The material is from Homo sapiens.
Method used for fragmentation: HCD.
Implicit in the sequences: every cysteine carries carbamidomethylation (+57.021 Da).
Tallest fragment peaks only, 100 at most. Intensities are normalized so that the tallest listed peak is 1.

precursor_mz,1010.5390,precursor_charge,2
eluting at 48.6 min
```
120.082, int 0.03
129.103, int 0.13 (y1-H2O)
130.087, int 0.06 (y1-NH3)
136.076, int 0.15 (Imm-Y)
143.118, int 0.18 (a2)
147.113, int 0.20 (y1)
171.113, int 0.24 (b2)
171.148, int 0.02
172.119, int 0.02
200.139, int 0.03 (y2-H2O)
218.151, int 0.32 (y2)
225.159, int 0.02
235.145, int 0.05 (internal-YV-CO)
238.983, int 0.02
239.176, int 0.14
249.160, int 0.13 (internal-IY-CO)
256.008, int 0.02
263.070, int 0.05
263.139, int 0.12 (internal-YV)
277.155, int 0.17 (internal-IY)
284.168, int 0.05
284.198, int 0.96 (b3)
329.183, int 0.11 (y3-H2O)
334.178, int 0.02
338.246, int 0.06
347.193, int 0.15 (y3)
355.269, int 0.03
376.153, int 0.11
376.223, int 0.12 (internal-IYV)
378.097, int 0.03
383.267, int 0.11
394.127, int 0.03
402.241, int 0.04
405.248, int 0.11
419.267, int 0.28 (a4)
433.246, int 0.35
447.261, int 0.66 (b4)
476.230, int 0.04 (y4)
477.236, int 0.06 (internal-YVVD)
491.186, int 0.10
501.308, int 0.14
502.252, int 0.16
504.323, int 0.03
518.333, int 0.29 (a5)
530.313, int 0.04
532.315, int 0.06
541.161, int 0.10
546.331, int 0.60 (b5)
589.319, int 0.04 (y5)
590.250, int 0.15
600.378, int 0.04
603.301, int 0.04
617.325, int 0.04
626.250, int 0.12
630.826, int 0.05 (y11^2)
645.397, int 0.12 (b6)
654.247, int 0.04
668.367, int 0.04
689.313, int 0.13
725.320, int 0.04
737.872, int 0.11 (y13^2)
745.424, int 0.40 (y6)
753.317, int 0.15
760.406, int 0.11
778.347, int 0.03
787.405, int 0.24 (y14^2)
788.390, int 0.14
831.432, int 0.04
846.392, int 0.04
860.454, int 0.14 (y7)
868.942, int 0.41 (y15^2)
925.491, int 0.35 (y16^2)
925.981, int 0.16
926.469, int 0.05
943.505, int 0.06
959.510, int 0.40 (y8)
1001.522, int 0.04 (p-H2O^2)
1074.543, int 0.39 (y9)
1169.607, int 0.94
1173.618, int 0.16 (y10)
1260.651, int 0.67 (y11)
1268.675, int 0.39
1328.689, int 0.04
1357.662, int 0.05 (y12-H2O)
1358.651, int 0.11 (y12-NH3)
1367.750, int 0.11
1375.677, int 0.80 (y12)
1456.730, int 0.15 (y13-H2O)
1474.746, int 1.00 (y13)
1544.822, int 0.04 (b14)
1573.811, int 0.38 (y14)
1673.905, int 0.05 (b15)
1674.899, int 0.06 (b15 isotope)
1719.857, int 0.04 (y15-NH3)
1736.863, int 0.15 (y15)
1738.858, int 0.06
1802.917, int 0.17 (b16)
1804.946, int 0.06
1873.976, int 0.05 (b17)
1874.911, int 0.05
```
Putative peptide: GIIYVVDSVDVDRLEEAK, 99%
PTMs: none; Share of listed intensity explained: 70%; Cleavages seen: 16 of 17; From protein: ADP-ribosylation factor-like protein 4C (ARL4C, P56559); Location: 88-105
Looks chimeric with: YDDM(+15.99)LVVPIIENTPEEK/2 at m/z 1011.00, with 394.13 (b3); 502.25 (y4); 541.16 (b4); 603.30 (y5); 654.25 (b5); 753.32 (b6); 846.39 (y7); 1169.61 (y10); 1268.68 (y11); 1367.75 (y12)